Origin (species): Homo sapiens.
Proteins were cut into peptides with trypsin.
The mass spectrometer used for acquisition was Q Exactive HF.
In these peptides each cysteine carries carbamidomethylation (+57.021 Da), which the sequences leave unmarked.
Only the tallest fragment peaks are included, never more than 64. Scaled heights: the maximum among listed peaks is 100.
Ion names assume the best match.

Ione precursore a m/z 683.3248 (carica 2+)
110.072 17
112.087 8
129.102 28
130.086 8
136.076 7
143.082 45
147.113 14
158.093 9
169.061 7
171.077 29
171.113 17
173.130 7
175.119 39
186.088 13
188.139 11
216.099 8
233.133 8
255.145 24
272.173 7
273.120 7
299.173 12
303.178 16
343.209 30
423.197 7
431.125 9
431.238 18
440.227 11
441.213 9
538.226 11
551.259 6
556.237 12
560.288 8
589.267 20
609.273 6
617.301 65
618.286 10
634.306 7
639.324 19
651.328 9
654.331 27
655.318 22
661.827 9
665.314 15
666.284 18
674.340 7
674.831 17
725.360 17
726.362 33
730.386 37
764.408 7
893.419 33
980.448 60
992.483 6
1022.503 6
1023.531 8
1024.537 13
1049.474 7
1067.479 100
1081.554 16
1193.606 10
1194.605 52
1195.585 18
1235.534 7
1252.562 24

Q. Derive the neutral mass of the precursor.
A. Using (m/z − 1.00728) × 2, the mass is 1364.635 Da.

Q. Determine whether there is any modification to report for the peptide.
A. Yes. To be listed: dioxidation on M6.

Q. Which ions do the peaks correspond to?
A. y1 +R 175.119, y3 +GA 303.178, y4 +Q 431.238, y6 +GE 617.301, y7 +L 730.386, y8 +M[Dioxidation] 893.419, y9 +S 980.448, y10 +S 1067.479, y12 +GQ 1252.562, b2 +LG 171.113, b3 +Q 299.173, y1-NH3 158.093, y10-H2O 1049.474, y11-H2O++ 589.267, y12-NH3 1235.534, internal-GQ 186.088, internal-QS 216.099, internal-GQS 273.120, immonium R-NH3 112.087

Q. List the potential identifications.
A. LGQSSM[Dioxidation]LGEQGAR
ID confidence: 90%
Next best: none close

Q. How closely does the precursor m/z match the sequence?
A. Error -0.3 ppm vs. calculated m/z 683.3250.

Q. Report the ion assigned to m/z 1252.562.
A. The signal at m/z 1252.562 corresponds to y12, namely the last 12 residues (GQSSMLGEQGAR), charge 1+.